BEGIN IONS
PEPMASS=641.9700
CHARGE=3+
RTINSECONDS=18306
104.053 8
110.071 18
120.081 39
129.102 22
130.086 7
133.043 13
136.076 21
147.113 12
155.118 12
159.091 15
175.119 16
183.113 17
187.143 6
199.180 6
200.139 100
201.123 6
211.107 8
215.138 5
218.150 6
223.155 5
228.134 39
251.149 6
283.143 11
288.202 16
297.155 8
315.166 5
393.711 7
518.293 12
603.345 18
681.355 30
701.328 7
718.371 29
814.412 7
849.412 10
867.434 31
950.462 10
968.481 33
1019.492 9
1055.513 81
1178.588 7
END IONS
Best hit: FYKDFLC[Carbamidomethyl]TMDGSGALAK 0.99
Molecular formula: C86H130N20O26S2
Calculated mass: 1922.8907 Da
Precursor error: -1.3 ppm
Matched intensity: 45%
Annotation:
immonium M 104.05
immonium F 120.08
y1-H2O+ 129.10
y1-NH3+ 130.09
immonium C(cam) 133.04
immonium Y 136.08
y1+ 147.11
y2-H2O+ 200.14
y2-NH3+ 201.12
y2+ 218.15
a2+ 283.14
y7+ 603.35
b5+ 701.33
y8+ 718.37
b6+ 814.41
y9+ 849.41
y10+ 950.46
Probably mixed in: NLSTWYTELR, charge 2, m/z 641.83; its peaks: y1+ 175.12, b2+ 228.13, y2+ 288.20, b3+ 315.17, y4+ 518.29, y5+ 681.36, y6+ 867.43, y7+ 968.48, y8+ 1055.51

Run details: Sample: Homo sapiens. The sample: material: ejaculated spermatozoa. Digestion was done with trypsin. MS2 fragmentation method: HCD.